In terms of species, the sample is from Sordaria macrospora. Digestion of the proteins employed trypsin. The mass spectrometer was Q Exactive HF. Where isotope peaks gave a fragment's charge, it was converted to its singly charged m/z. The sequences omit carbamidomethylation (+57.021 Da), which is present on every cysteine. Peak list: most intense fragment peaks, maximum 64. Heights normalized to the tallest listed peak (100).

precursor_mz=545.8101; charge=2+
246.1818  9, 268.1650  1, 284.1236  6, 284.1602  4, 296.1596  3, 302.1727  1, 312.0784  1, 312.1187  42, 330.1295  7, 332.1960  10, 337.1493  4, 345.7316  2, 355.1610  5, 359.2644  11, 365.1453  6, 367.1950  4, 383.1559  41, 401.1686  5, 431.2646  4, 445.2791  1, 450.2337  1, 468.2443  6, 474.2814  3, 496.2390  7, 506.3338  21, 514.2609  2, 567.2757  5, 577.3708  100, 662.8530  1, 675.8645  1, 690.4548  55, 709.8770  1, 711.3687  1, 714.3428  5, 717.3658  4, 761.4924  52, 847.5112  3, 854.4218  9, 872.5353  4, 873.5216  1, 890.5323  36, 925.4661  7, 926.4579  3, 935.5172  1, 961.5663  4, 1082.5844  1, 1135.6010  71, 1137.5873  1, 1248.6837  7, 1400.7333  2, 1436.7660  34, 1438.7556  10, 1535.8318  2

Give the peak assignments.
ion	m/z
y2	246.1818
y3	359.2644
y4	506.3338
y5	577.3708
y6	690.4548
y6 2+	345.7316
y7	761.4924
y8	890.5323
y9	961.5663
b3	330.1295
b4	401.1686
b3-H2O	312.1187
b4-H2O	383.1559
b5-H2O	496.2390
b6-H2O	567.2757
b7-H2O	714.3428
int IAF	332.1960
int AFLV	431.2646
int IAFL	445.2791

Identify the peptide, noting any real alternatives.
1) EAEAIAFLVK: confident

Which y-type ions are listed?
y2, y3, y4, y5, y6, y7, y8 and y9.

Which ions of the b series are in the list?
b3 and b4.

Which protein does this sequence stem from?
Major facilitator superfamily (MFS) profile domain-containing protein (SMACR_01480, A0A8S8ZND5), residues 267 to 276.

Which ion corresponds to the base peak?
Assignment for m/z 577.3708: y5, i.e. the last 5 residues (AFLVK), charge 1+.